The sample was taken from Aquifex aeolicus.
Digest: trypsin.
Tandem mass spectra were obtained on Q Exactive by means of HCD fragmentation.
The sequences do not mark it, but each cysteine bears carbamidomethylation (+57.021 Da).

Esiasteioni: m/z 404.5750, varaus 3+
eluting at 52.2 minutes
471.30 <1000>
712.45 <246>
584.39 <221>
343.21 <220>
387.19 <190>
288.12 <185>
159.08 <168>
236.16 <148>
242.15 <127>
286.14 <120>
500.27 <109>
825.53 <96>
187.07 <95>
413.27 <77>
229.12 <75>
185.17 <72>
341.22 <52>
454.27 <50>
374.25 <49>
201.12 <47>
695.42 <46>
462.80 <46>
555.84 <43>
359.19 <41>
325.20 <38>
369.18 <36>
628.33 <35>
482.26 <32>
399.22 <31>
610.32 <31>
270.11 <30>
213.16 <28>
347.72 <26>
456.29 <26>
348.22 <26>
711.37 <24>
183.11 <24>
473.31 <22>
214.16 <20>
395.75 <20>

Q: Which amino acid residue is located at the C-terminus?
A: Lysine [K].

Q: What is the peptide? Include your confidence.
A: TGQ(+0.98)VIQIPARK 99%

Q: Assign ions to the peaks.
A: 159.08 is b2, 185.17 is int VI-CO, 187.07 is int GQ(+0.98), 201.12 is int Q(+0.98)V-CO, 213.16 is int VI, 214.16 is int IQ-CO, 229.12 is int Q(+0.98)V, 236.16 is y4++, 242.15 is int IQ, 270.11 is b3-H2O, 286.14 is int GQ(+0.98)V, 288.12 is b3, 325.20 is int PAR, 341.22 is int VIQ, 348.22 is y6-NH3++, 359.19 is a4, 369.18 is b4-H2O, 374.25 is y3, 387.19 is b4, 399.22 is int GQ(+0.98)VI, 413.27 is y7++, 454.27 is y4-NH3, 462.80 is y8++, 471.30 is y4, 482.26 is b5-H2O, 500.27 is b5, 555.84 is y10++, 584.39 is y5, 610.32 is b6-H2O, 628.33 is b6, 695.42 is y6-NH3, 712.45 is y6, 825.53 is y7

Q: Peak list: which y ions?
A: y3, y4, y5, y6, y7, y8 and y10.

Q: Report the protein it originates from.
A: HU family DNA-binding protein (ENJ61_09085, A0A7C5QMK4), residues 65 to 75.

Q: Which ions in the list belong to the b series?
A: b2, b3, b4, b5 and b6.